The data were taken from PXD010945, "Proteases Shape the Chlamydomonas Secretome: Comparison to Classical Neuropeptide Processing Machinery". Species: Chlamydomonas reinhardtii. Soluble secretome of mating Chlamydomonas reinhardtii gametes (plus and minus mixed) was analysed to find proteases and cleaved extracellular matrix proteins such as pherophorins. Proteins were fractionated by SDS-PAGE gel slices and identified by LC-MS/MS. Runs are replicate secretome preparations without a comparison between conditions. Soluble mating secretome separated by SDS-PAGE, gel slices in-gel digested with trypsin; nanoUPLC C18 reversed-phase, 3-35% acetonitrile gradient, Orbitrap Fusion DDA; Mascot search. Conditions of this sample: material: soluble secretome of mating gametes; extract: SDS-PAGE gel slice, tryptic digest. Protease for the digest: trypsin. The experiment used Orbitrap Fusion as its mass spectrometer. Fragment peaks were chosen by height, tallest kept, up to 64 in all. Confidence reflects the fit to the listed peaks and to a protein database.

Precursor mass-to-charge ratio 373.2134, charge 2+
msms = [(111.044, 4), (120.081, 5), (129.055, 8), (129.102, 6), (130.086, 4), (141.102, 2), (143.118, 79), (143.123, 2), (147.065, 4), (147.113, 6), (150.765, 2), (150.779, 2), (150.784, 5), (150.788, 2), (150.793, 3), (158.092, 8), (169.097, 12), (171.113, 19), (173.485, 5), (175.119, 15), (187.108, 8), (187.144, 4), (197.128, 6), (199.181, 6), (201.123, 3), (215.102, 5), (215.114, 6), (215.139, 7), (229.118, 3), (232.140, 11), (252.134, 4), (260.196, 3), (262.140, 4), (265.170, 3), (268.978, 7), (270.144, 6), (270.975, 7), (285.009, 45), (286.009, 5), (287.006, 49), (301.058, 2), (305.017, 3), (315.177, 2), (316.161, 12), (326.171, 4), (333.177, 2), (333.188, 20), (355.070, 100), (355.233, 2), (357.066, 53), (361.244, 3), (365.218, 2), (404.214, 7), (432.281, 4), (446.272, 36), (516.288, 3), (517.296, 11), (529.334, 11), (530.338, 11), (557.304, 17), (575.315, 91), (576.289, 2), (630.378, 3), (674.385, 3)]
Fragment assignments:
| m/z | ion |
|---|---|
| 175.119 | y1 +R |
| 232.140 | y2 +G |
| 333.188 | y3 +T |
| 446.272 | y4 +L |
| 575.315 | y5 +E |
| 674.385 | y6 +V |
| 171.113 | b2 +AV |
| 158.092 | y1-NH3 |
| 215.114 | y2-NH3 |
| 315.177 | y3-H2O |
| 316.161 | y3-NH3 |
| 557.304 | y5-H2O |
| 143.118 | a2 |
| 187.144 | internal LT-CO |
| 197.128 | internal LT-H2O |
| 201.123 | internal VE-CO |
| 215.139 | internal LT |
| 229.118 | internal VE |
ID: AVELTGR
Confidence in the match: confident
Modified residues: none
Calculated monoisotopic mass: 744.4130 Da
Mass error: -1.0 ppm
Cleavages seen: 6 of 6
Protein match: Metal-dependent protein hydrolase (CHLRE_02g118900v5, A0A2K3E3H5)
Taxon: Chlamydomonas reinhardtii
Order taken from the database: none